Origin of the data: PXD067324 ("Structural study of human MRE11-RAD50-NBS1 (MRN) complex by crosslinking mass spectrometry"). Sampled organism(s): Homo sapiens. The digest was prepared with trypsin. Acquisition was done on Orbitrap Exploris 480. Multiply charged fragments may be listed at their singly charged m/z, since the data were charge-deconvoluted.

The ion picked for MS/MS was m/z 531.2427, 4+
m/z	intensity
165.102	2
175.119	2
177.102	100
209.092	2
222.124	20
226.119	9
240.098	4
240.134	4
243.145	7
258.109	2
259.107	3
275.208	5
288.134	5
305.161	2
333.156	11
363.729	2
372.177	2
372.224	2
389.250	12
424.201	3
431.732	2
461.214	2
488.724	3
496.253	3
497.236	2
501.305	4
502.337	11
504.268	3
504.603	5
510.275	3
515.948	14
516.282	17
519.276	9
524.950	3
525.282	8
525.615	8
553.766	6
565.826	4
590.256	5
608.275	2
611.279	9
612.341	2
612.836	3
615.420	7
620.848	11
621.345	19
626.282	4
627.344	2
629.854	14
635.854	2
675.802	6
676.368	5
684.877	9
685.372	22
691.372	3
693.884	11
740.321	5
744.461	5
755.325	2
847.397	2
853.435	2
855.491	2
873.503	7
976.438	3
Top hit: QK(+57.02)NTNEEDDEVREAMTR, 25%; or (+57.02)-QKNTNEEDDEVREAMTR, 5%
Same sequence; the site is what is uncertain.
Observed mass: 2120.942 Da
Identified fragments (first sequence): 175.12 y1, 431.73 y7^2, 461.21 y4-17, 496.25 y8^2, 553.77 y9^2, 590.26 y5-17, 611.28 y10^2, 675.80 y11^2, 740.32 y12^2, 755.33 b6-17